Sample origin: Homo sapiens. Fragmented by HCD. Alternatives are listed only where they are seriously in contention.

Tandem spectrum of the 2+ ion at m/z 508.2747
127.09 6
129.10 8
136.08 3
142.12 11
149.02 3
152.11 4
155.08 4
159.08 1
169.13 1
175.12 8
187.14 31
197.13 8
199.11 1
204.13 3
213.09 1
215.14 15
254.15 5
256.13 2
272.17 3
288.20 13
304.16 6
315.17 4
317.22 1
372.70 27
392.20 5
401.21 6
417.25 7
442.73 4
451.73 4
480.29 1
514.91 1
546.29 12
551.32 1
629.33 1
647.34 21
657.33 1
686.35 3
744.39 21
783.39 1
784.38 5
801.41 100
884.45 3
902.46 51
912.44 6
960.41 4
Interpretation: ITGPTEEIR
Assignment confidence: 99%
Other candidates: none in contention
Mods: none
Chemical formula: C43H74N12O16
Intensity explained: 85%
Protein match: Napsin-A (NAPSA, O96009)
Residues the ladder does not order: none
Annotation: 175.12 (y1), 288.20 (y2), 417.25 (y3), 546.29 (y4), 647.34 (y5), 744.39 (y6), 372.70 (y6(2+)), 801.41 (y7), 401.21 (y7(2+)), 902.46 (y8), 451.73 (y8(2+)), 215.14 (b2), 315.17 (y5-H2O(2+)), 784.38 (y7-NH3), 392.20 (y7-H2O(2+)), 884.45 (y8-H2O), 442.73 (y8-H2O(2+)), 197.13 (b2-H2O), 254.15 (b3-H2O), 187.14 (a2), 127.09 (int(GP-CO)), 155.08 (int(GP)), 159.08 (int(TG)), 199.11 (int(PT)), 256.13 (int(TGP))